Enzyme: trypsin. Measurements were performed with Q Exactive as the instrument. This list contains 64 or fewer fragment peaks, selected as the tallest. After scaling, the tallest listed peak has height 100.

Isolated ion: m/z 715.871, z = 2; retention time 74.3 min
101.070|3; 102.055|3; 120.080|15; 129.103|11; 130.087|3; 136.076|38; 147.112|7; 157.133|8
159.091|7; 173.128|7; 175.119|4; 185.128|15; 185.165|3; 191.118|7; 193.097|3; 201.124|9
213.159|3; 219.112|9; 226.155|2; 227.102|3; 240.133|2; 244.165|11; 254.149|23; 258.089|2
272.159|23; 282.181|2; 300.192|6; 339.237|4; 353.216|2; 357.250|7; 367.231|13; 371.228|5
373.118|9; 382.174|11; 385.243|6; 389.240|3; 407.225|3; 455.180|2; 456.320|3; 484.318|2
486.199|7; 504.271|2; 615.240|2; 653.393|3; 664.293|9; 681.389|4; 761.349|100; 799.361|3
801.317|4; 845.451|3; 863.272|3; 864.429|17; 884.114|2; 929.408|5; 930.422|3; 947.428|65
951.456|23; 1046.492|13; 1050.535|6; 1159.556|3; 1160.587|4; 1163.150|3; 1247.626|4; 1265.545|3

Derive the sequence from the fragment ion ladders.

The precursor's neutral mass is 1429.727 Da, given m/z 715.871 and charge 2+.

Stepping through the y ions from the C-terminus, beginning from water plus a proton (19.018):
y1 147.112: +128.094 = K
y3 389.240: +242.128 = perhaps E + L/I, or K + N (order unknown)
y4 504.271: +115.031 = D
y5 664.293: +160.022 = C(+57.02)
y6 761.349: +97.056 = P
y7 947.428: +186.079 = W
y8 1046.492: +99.064 = V
Delta (MH+ - last y): 384.24 = a gap, not read here

For the b series, read from the N-terminus and start from a proton (1.007):
b2 185.128: +184.121 = perhaps A + L/I (order unknown)
b3 272.159: +87.031 = S
b4 385.243: +113.084 = L/I
b5 484.318: +99.075 = V

Reading, N- to C-terminus: <gap 184.121>SLVWPC[+57.0215]D<gap 242.128>K (unresolved stretches are given as masses). Each L may be isoleucine.

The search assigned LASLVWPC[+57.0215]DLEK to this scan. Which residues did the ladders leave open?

Gap 184.121 -> LA (184.121)
Gap 242.128 -> LE (242.127)
Total: 1429.728 Da calculated, 1429.727 Da from the precursor.

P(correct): 99%
Fragment annotation: y1 = 147.112 | y3 = 389.240 | y4 = 504.271 | y5 = 664.293 | y6 = 761.349 | y7 = 947.428 | y8 = 1046.492 | b2 = 185.128 | b3 = 272.159 | b4 = 385.243 | b5 = 484.318 | y1-H2O = 129.103 | y1-NH3 = 130.087 | y3-H2O = 371.228 | y7-H2O = 929.408 | b3-H2O = 254.149 | b4-H2O = 367.231 | a2 = 157.133 | a3 = 244.165 | a4 = 357.250 | a5 = 456.320 | int. SL-CO = 173.128 | int. LV-CO = 185.165 | int. SL = 201.124 | int. LV = 213.159 | int. PC[+57.0215] = 258.089 | int. SLV-H2O = 282.181 | int. SLV = 300.192 | int. PC[+57.0215]D = 373.118 | int. PC[+57.0215]DL = 486.199 | int. PC[+57.0215]DLE = 615.240 | imm. E = 102.055 | imm. W = 159.091